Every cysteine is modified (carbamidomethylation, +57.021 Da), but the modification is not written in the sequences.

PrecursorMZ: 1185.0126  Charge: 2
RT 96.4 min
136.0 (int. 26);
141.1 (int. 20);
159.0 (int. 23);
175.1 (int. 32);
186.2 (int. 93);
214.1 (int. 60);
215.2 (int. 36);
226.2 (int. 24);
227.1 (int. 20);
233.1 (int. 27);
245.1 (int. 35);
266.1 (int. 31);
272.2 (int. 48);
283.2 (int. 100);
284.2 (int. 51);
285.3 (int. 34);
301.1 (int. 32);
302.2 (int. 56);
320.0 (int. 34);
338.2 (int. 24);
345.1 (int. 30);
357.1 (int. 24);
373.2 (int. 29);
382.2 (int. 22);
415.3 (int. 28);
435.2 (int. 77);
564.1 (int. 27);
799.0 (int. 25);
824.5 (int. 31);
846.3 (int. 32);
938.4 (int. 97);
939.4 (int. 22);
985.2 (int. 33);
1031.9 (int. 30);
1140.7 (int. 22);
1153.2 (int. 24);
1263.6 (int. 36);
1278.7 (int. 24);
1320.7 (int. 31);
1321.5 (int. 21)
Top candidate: WLGM(+15.99)DWDEGPEVGGPYEPYR 0.90
Theoretical neutral mass: 2368.0106 Da
Mass error: -0.0 ppm
Matched intensity: 34%
Bond coverage: 9 of 19
Neutral mass: 2368.011 Da
Residues whose order the peaks leave open: W1-G3, M4-E8, P10-V12, P15-Y16
Marked peaks:
136.0 (int. 26) [immonium Y];
141.1 (int. 20) [?];
159.0 (int. 23) [?];
175.1 (int. 32) [y1];
186.2 (int. 93) [?];
214.1 (int. 60) [?];
215.2 (int. 36) [?];
226.2 (int. 24) [?];
227.1 (int. 20) [?];
233.1 (int. 27) [?];
245.1 (int. 35) [?];
266.1 (int. 31) [?];
272.2 (int. 48) [a2];
283.2 (int. 100) [?];
284.2 (int. 51) [?];
285.3 (int. 34) [?];
301.1 (int. 32) [?];
302.2 (int. 56) [?];
320.0 (int. 34) [?];
338.2 (int. 24) [y2];
345.1 (int. 30) [?];
357.1 (int. 24) [b3];
373.2 (int. 29) [?];
382.2 (int. 22) [?];
415.3 (int. 28) [?];
435.2 (int. 77) [y3];
564.1 (int. 27) [y4];
799.0 (int. 25) [?];
824.5 (int. 31) [y6];
846.3 (int. 32) [?];
938.4 (int. 97) [y8];
939.4 (int. 22) [y8 isotope];
985.2 (int. 33) [?];
1031.9 (int. 30) [?];
1140.7 (int. 22) [?];
1153.2 (int. 24) [?];
1263.6 (int. 36) [y11];
1278.7 (int. 24) [?];
1320.7 (int. 31) [y12];
1321.5 (int. 21) [y12 isotope]

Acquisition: Derived from Mycolicibacterium smegmatis. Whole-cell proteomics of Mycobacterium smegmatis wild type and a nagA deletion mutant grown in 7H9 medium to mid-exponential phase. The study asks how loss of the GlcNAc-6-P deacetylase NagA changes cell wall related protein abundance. The sample: material: whole cells; medium: Middlebrook 7H9; time: mid-exponential phase (OD600 0.8); genotype: nagA deletion mutant. The enzyme used for digestion was trypsin. Tandem mass spectra were obtained on Orbitrap Fusion. Fragment tolerance: 0.5 m/z.